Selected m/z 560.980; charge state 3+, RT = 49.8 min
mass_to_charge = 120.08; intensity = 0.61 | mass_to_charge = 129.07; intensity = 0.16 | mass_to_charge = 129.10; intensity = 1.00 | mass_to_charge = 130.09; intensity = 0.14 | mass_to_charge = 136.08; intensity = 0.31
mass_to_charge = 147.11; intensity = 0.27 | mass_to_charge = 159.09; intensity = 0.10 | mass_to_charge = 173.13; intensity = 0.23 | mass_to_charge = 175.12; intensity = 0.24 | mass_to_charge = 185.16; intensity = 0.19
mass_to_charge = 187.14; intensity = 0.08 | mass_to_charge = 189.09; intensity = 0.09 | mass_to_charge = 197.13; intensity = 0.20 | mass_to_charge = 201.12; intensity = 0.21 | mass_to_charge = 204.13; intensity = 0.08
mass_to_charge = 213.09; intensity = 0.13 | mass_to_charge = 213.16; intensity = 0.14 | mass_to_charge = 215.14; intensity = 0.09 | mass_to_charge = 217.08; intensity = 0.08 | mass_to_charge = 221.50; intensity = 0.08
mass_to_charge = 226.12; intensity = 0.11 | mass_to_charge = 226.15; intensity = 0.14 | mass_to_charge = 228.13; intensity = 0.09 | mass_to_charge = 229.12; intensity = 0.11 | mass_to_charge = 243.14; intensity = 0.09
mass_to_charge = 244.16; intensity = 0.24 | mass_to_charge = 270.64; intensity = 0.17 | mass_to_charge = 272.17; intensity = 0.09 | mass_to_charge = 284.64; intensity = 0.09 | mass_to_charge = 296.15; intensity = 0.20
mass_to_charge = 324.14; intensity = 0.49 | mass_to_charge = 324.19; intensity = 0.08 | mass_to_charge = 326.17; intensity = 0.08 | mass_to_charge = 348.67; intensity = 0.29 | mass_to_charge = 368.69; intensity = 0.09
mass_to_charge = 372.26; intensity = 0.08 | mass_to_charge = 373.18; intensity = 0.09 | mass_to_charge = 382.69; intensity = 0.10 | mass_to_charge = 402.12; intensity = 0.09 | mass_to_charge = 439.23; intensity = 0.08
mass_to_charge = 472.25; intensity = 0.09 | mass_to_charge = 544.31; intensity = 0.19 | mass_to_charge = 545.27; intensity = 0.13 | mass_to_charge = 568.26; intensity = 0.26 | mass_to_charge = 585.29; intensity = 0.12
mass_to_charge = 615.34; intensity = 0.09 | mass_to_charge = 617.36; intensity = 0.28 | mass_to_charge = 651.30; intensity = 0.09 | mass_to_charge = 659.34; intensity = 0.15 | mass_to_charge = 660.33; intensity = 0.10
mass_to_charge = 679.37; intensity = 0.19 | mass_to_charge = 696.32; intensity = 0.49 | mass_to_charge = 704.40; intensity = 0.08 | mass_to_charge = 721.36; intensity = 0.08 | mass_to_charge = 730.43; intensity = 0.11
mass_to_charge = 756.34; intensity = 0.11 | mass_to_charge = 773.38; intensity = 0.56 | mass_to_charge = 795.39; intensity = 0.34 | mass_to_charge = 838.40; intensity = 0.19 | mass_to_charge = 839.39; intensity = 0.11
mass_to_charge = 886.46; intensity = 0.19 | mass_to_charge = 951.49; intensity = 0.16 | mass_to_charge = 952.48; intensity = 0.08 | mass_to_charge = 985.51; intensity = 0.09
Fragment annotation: y1-18 (129.10) | y1-17 (130.09) | y1 (147.11) | a2 (197.13) | b3 (324.19) | b5 (568.26) | y5 (617.36) | y11(2+) (679.37) | b7 (838.40) | b8 (951.49)
Sequence: [Gln->pyro-Glu]-QLVEDRNLLVENKK
Assignment confidence: very likely, 90%
Backbone bonds with an ion: 6 of 13; Protein match: Pre-mRNA-splicing factor 18 (PRPF18, Q99633); Position in protein: 13-26; Organism: Homo sapiens

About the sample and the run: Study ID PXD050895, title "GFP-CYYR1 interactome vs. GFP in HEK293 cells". Sampled organism(s): Homo sapiens. Experimental condition: strain: HEK293; material: cell lysate; extract: GFP-Trap affinity pull-down. The proteins had been digested by trypsin. Instrument and fragmentation method: Q Exactive HF-X, HCD.